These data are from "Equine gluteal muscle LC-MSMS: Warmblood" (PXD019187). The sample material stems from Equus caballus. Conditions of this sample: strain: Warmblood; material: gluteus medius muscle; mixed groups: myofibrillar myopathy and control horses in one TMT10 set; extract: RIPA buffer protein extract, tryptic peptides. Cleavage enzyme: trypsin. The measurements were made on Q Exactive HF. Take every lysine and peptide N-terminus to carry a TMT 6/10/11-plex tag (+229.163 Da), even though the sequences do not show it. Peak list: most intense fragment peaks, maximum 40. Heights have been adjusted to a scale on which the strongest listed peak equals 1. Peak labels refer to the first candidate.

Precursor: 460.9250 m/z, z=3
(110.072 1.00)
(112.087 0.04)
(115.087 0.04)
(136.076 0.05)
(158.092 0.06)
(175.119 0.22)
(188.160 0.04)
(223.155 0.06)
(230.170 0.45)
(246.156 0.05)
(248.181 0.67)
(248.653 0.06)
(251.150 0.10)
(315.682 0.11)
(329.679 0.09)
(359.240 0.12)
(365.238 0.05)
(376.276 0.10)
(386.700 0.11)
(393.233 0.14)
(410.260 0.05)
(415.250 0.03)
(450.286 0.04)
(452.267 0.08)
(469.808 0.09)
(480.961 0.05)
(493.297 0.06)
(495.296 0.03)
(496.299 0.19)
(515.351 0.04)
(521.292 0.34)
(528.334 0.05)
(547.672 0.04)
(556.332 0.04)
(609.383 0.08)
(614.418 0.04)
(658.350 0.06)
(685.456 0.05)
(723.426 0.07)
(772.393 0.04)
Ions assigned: 110.072 Imm-H; 112.087 Imm-R-NH3; 136.076 Imm-Y; 158.092 y1-NH3; 175.119 y1; 223.155 IH-CO internal; 230.170 whole tag; 246.156 y2; 248.653 y4++; 251.150 IH internal; 329.679 b3++; 359.240 y3; 365.238 a1; 386.700 b4++; 393.233 b1; 493.297 a2; 496.299 y4; 521.292 b2; 609.383 y5; 658.350 b3; 723.426 y6; 772.393 b4
Ranked matches:
#1 YQHNIHLAR	almost certain
Modifications: only the fixed ones | Elemental formula: C59[13C]4H98N19[15N]O15 | Theoretical neutral mass: 1379.7625 Da | Mass error: -6.8 ppm | Bond coverage: 8 of 8 | Protein match: Nicotinamide-nucleotide adenylyltransferase (NMNAT3, F6WRJ5) | Position in protein: 231-239 | Taxon: Equus caballus